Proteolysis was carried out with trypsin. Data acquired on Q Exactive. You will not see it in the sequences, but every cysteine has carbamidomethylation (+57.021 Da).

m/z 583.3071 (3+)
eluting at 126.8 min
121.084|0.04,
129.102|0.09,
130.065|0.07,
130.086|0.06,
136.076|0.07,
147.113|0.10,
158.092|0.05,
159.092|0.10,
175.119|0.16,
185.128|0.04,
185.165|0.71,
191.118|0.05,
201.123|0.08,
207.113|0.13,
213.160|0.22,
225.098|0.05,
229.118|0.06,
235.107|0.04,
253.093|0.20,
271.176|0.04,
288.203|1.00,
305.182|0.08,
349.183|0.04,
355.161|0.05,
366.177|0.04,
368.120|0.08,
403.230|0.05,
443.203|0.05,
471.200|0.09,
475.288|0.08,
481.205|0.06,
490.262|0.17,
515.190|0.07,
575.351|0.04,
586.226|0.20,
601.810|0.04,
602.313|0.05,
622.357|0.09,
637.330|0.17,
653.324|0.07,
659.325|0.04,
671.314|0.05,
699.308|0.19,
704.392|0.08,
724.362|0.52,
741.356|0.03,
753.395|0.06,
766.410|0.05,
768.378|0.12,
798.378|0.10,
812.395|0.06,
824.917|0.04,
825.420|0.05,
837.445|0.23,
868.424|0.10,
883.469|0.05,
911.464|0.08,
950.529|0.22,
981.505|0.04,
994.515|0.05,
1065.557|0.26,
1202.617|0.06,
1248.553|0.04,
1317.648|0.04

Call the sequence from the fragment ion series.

The uncharged mass of the precursor at m/z 583.3071 (3+) is 1746.899 Da.

y series read C-terminus first; origin at water plus a proton (19.018):
y1 175.119: +156.101 = R
y2 288.203: +113.084 = L/I
y3 403.230: +115.027 = D
y4 490.262: +87.032 = S
y5 637.330: +147.068 = F
y6 724.362: +87.032 = S
y7 837.445: +113.083 = L/I
y8 950.529: +113.084 = L/I
y9 1065.557: +115.028 = D
y10 1202.617: +137.060 = H
y11 1317.648: +115.031 = D
From the end of the y ladder to the whole peptide (MH+): 430.26 = a gap that this step does not resolve

b ions, from the N-terminus, starting at a proton (1.007):
b2 213.160: +212.153 = possibly L/I + V
b(n) 798.378: +585.218 = a gap that this step does not resolve
b(n) 911.464: +113.086 = L/I

From b 213.160, y 1317.648 and the neutral mass: 218.11 = possibly A + F

These singly charged ions give only part of the sequence: [212.153 Da][218.11 Da]DHDLLSFSDLR. L is written for L/I.

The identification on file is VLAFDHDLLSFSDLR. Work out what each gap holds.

212.153: VL, 212.152 by calculation
218.11: AF, 218.106 by calculation
Peptide mass: 1746.894 Da (calculated).

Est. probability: 99%
Peak identities: {"158.092": "y1-NH3", "175.119": "y1", "185.128": "int. LA", "185.165": "a2", "201.123": "int. LS", "207.113": "int. SF-CO", "213.160": "b2", "225.098": "int. DH-CO", "229.118": "int. DL", "235.107": "int. SF", "253.093": "int. DH", "271.176": "y2-NH3", "288.203": "y2", "366.177": "int. HDL", "368.120": "int. DHD", "403.230": "y3", "471.200": "int. AFDH", "481.205": "int. DHDL", "490.262": "y4", "515.190": "int. FDHD", "601.810": "y10++", "602.313": "y10++ 13C", "637.330": "y5", "659.325": "y11++", "724.362": "y6", "768.378": "y13++", "798.378": "b7", "824.917": "y14++", "825.420": "y14++ 13C", "837.445": "y7", "883.469": "a8", "911.464": "b8", "950.529": "y8", "1065.557": "y9", "1202.617": "y10", "1317.648": "y11"}